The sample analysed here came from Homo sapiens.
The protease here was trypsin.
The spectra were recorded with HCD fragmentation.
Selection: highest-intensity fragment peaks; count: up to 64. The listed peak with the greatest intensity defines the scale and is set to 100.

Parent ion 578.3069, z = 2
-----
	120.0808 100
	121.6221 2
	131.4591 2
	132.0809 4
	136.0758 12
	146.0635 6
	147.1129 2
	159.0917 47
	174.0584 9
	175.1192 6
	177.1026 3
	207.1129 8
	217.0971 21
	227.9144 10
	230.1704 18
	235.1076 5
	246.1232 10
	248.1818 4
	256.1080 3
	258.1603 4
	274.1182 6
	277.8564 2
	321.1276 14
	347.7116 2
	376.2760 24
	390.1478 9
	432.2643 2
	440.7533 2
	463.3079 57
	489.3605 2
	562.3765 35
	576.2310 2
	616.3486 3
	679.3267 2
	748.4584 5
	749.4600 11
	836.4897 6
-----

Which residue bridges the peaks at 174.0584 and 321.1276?
Observed 147.0692, residue mass 147.0684, matched to phenylalanine (F).

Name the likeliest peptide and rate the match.
1. [Acetyl]-MFSWVSK[TMT6plex]	near certain, 99%

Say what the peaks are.
- imm F, 120.0808
- a1, 146.0635
- imm W, 159.0917
- b1, 174.0584
- internal-FS-CO, 207.1129
- internal-FS-H2O, 217.0971
- tag ion, 230.1704
- internal-FS, 235.1076
- internal-SW-CO, 246.1232
- internal-SW-H2O, 256.1080
- internal-SW, 274.1182
- b2, 321.1276
- y1, 376.2760
- b3-H2O, 390.1478
- y2, 463.3079
- y3, 562.3765
- b4-H2O, 576.2310
- y4, 748.4584

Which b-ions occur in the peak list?
b1 and b2.

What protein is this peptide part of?
EH domain-containing protein 1 (EHD1, Q9H4M9), residues 1 to 7.